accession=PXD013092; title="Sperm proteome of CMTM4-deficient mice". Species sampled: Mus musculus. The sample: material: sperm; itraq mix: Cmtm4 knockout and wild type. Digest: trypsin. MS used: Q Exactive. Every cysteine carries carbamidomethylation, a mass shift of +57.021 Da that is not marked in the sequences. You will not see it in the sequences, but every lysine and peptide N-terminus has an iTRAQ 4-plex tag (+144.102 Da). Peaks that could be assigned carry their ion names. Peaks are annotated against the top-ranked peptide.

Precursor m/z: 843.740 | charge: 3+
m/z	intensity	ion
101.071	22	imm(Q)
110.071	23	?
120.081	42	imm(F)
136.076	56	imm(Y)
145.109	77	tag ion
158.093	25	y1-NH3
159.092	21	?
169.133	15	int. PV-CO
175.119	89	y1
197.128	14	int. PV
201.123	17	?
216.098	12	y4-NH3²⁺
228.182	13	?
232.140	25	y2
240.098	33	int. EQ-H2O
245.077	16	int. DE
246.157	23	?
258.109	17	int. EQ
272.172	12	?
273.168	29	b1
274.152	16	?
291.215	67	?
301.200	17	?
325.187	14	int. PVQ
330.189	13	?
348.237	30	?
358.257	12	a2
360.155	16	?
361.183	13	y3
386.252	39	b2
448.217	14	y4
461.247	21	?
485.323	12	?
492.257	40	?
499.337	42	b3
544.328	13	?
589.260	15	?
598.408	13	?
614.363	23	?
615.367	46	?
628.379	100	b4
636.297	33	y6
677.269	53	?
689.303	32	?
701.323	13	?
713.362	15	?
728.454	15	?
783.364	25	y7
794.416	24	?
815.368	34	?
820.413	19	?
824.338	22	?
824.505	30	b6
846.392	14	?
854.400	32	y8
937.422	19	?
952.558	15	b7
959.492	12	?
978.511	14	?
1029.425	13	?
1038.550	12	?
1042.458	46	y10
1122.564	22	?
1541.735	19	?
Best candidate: QLIEPVQYDEQGMAFSTSEGR (near certain)
PTMs: only the fixed ones
Theoretical neutral mass: 2528.1975 Da
Intensity explained: 53%
Backbone bonds with an ion: 14 of 20
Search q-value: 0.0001
Organism: Mus musculus
Measured neutral mass: 2528.198 Da
Residues whose order the peaks leave open: P5-V6, Y8-Q11, G12-M13, S16-T17